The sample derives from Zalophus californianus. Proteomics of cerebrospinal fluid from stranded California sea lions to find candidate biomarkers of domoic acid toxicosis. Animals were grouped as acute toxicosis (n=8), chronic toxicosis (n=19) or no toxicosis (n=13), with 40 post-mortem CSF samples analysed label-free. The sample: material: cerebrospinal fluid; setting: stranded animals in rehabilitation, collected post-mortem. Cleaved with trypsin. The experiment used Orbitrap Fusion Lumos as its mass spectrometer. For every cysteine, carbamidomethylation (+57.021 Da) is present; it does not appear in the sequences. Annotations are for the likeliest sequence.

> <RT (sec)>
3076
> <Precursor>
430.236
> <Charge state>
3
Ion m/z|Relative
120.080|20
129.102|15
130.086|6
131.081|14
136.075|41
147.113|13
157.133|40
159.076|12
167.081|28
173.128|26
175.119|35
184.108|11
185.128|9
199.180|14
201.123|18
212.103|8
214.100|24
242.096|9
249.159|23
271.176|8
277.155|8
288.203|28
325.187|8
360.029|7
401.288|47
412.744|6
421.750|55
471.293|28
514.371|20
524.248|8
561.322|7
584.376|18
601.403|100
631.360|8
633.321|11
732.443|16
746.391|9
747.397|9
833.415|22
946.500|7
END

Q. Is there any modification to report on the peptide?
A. Negative.

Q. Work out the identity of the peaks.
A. y1-H2O 129.10, y1-NH3 130.09, imm. Y 136.08, y1 147.11, a2 157.13, b2 185.13, b4-H2O 325.19, y5 631.36, y6 746.39, y7 833.42, y8 946.50

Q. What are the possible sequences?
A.
  ALSALSDLHAYK (secure)

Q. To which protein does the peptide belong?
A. Hemoglobin subunit alpha-1 (LOC113933387, A0A6J2EUE2), residues 80 to 91; it is shared, with other genes numbering 1.

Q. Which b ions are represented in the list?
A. b2.